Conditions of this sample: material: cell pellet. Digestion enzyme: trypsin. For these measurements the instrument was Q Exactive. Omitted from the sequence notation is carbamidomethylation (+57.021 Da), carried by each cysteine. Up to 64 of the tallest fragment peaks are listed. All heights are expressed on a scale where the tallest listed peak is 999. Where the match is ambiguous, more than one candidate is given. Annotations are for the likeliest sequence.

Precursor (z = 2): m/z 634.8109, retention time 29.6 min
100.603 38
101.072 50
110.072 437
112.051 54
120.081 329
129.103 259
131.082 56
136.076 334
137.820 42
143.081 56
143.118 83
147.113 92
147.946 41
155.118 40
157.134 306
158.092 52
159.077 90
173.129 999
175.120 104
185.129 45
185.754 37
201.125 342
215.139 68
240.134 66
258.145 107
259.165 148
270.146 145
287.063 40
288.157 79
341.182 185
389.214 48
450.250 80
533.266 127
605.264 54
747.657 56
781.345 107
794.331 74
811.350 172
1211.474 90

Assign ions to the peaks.
ion	m/z
a2	173.129
b2	201.125
Y immonium	136.076
y1-H2O	129.103
b4-H2O	341.182
y7	811.350
b3-H2O	270.146
y5	533.266
y2-NH3	258.145
y1	147.113
internal SA	159.077
b3	288.157
y7-NH3	794.331
internal SA-CO	131.082
Q immonium	101.072
y3	389.214

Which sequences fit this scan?
SLSAVYDSGNQK
Match confidence: 99%